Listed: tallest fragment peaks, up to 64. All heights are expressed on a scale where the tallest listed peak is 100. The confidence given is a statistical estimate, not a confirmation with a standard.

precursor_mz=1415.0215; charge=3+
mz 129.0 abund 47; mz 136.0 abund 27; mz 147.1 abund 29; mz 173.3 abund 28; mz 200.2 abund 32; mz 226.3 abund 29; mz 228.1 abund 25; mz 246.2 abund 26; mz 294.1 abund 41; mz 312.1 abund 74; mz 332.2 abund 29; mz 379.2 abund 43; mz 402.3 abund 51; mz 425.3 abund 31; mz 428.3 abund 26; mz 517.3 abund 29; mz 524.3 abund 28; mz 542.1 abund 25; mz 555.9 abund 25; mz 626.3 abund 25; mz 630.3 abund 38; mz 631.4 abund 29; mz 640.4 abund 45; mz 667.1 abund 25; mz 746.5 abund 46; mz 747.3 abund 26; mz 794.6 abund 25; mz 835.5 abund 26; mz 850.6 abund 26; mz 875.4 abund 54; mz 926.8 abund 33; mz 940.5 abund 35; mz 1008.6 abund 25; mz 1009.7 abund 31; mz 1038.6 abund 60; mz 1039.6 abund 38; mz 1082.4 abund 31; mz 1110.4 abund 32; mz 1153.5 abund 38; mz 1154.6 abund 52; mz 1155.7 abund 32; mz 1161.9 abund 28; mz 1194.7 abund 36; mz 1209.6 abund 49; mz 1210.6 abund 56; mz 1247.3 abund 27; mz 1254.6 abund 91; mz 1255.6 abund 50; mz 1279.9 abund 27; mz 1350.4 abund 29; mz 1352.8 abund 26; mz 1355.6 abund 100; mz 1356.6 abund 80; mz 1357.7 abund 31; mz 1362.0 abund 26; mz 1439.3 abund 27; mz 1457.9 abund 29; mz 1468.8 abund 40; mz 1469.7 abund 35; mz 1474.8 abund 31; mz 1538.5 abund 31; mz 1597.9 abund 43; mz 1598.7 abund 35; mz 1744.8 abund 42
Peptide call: AKDPDIGENGLVTYNIVDGDGIELFEITTDYETQDGVVK [99%]
Chemical formula: C186H288N44O69 | Theoretical neutral mass: 4242.0380 Da | Cleavages seen: 20 of 38 | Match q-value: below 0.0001 | Order taken from the database: A1-K2, D3-I6, G7-N9, G10-L11, T13-N15, I16-L24, T33-Q34
Fragment annotation:
mz 129.0 abund 47 y1-H2O; mz 136.0 abund 27 Imm-Y; mz 147.1 abund 29 y1; mz 173.3 abund 28 y3^2+; mz 200.2 abund 32 b2; mz 226.3 abund 29 ?; mz 228.1 abund 25 y2-H2O; mz 246.2 abund 26 y2; mz 294.1 abund 41 ?; mz 312.1 abund 74 ?; mz 332.2 abund 29 ?; mz 379.2 abund 43 ?; mz 402.3 abund 51 y4; mz 425.3 abund 31 ?; mz 428.3 abund 26 ?; mz 517.3 abund 29 y5; mz 524.3 abund 28 ?; mz 542.1 abund 25 ?; mz 555.9 abund 25 b11^2+; mz 626.3 abund 25 ?; mz 630.3 abund 38 ?; mz 631.4 abund 29 ?; mz 640.4 abund 45 b6; mz 667.1 abund 25 ?; mz 746.5 abund 46 y7; mz 747.3 abund 26 y7 iso1; mz 794.6 abund 25 b15^2+; mz 835.5 abund 26 ?; mz 850.6 abund 26 ?; mz 875.4 abund 54 y8; mz 926.8 abund 33 ?; mz 940.5 abund 35 b9; mz 1008.6 abund 25 ?; mz 1009.7 abund 31 ?; mz 1038.6 abund 60 y9; mz 1039.6 abund 38 y9 iso1; mz 1082.4 abund 31 ?; mz 1110.4 abund 32 b11; mz 1153.5 abund 38 y10; mz 1154.6 abund 52 ?; mz 1155.7 abund 32 ?; mz 1161.9 abund 28 ?; mz 1194.7 abund 36 ?; mz 1209.6 abund 49 b12; mz 1210.6 abund 56 ?; mz 1247.3 abund 27 ?; mz 1254.6 abund 91 y11; mz 1255.6 abund 50 y11 iso1; mz 1279.9 abund 27 ?; mz 1350.4 abund 29 ?; mz 1352.8 abund 26 ?; mz 1355.6 abund 100 y12; mz 1356.6 abund 80 y12 iso1; mz 1357.7 abund 31 ?; mz 1362.0 abund 26 ?; mz 1439.3 abund 27 ?; mz 1457.9 abund 29 ?; mz 1468.8 abund 40 y13; mz 1469.7 abund 35 y13 iso1; mz 1474.8 abund 31 ?; mz 1538.5 abund 31 ?; mz 1597.9 abund 43 y14; mz 1598.7 abund 35 y14 iso1; mz 1744.8 abund 42 y15

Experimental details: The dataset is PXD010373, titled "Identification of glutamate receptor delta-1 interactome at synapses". This sample is of Mus musculus origin. The sample: strain: Swiss; material: brain synaptic membrane fraction; time: postnatal day 15; extract: immunoprecipitation, on-bead tryptic digest. Enzyme used for proteolysis: trypsin. Instrument used: Orbitrap Fusion Lumos. Fragmentation used: HCD. MS2 resolution: low (0.5 m/z tolerance).